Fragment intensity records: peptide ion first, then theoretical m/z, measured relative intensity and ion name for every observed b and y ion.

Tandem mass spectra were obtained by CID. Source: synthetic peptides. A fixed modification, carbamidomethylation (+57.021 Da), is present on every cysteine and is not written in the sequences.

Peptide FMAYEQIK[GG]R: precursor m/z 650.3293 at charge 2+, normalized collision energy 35
- 279.116 | 40.99 (b(2))
- 329.703 | 3.00 (y(4)^2+)
- 350.153 | 35.01 (b(3))
- 394.225 | 3.00 (y(5)^2+)
- 417.257 | 56.01 (y(2))
- 475.756 | 12.00 (y(6)^2+)
- 511.275 | 100.00 (y(7)^2+)
- 513.217 | 10.00 (b(4))
- 530.341 | 36.01 (y(3))
- 563.273 | 1.00 (b(8)^2+)
- 576.795 | 18.01 (y(8)^2+)
- 642.259 | 5.00 (b(5))
- 658.399 | 49.00 (y(4))
- 770.318 | 18.01 (b(6))
- 787.442 | 77.98 (y(5))
- 883.402 | 18.99 (b(7))
- 950.505 | 68.99 (y(6))
- 1021.543 | 87.99 (y(7))
- 1125.540 | 31.01 (b(8))
- 1152.583 | 3.00 (y(8))

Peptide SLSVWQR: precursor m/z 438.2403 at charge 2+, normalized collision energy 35
- 175.119 | 2.00 (y(1))
- 201.123 | 31.01 (b(2))
- 288.155 | 7.00 (b(3))
- 303.178 | 5.00 (y(2))
- 338.182 | 7.00 (y(5)^2+)
- 387.224 | 7.00 (b(4))
- 394.724 | 2.00 (y(6)^2+)
- 489.257 | 33.01 (y(3))
- 573.303 | 2.00 (b(5))
- 588.325 | 11.00 (y(4))
- 675.357 | 100.00 (y(5))
- 701.362 | 2.00 (b(6))

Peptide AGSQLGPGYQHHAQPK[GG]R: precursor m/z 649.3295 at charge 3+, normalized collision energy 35
- 216.098 | 2.00 (b(3))
- 344.156 | 3.00 (b(4))
- 425.736 | 3.00 (y(6)^2+)
- 457.241 | 9.00 (b(5))
- 494.265 | 2.00 (y(7)^2+)
- 514.262 | 8.00 (b(6))
- 548.762 | 1.00 (b(11)^2+)
- 558.294 | 2.00 (y(8)^2+)
- 611.315 | 4.00 (b(7))
- 617.292 | 3.00 (b(12)^2+)
- 639.826 | 9.00 (y(9)^2+)
- 642.368 | 3.00 (y(4))
- 668.336 | 7.00 (b(8))
- 713.405 | 4.00 (y(5))
- 716.863 | 77.00 (y(11)^2+)
- 745.374 | 100.00 (y(12)^2+)
- 801.916 | 50.00 (y(13)^2+)
- 831.400 | 1.00 (b(9))
- 850.464 | 3.00 (y(6))
- 865.945 | 3.00 (y(14)^2+)
- 909.461 | 2.00 (y(15)^2+)
- 987.523 | 1.00 (y(7))